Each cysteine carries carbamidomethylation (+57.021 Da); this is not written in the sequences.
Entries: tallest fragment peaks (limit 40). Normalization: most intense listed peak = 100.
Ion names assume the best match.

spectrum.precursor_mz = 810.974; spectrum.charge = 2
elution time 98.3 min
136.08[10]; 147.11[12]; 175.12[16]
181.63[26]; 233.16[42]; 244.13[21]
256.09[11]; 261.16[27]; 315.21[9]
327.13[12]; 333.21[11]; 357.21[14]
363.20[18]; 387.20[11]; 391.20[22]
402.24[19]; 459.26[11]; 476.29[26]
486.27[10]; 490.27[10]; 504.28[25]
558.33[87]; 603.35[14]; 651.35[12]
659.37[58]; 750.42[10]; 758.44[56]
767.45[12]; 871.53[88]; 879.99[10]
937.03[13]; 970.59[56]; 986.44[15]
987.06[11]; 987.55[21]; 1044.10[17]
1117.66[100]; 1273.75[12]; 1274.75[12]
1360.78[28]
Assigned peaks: 147.11 [y1], 333.21 [y3], 558.33 [y5], 659.37 [y6], 758.44 [y7], 871.53 [y8], 970.59 [y9], 1117.66 [y10], 1273.75 [y12], 1360.78 [y13], 261.16 [b2], 504.28 [b5], 651.35 [b6], 750.42 [b7], 315.21 [y3-H2O], 387.20 [b4-H2O], 486.27 [b5-H2O], 233.16 [a2], 476.29 [a5], 244.13 [int(SGV)], 391.20 [int(FSGV)], 1274.75 [y12 isotope]
Potential peptides:
- LFSGVFVLVTPQSVK	0.99
Intensity explained: 74%; Backbone bonds with an ion: 10 of 14; Source protein: Large ribosomal subunit protein uL30 (Rpl7l1, G3HR61); Location: 115-129; Taxon: Cricetulus griseus; Measured neutral mass: 1619.933 Da; Stretches of unproven order: L1-F2, G4-V5, P11-Q12, S13-V14

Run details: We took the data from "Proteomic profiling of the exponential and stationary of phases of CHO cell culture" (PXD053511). The biological material was derived from Cricetulus griseus. Experimental condition: strain: CHO-K1GS (non-antibody producing); material: cell pellet; medium: CD FortiCHO with 4 mM L-glutamine; treatment: cycloheximide before harvest; dose: 100 µg/ml for 5 min; time: 96 h (exponential phase). Protease for the digest: trypsin. Instrument used: Orbitrap Eclipse. Fragmentation used: HCD.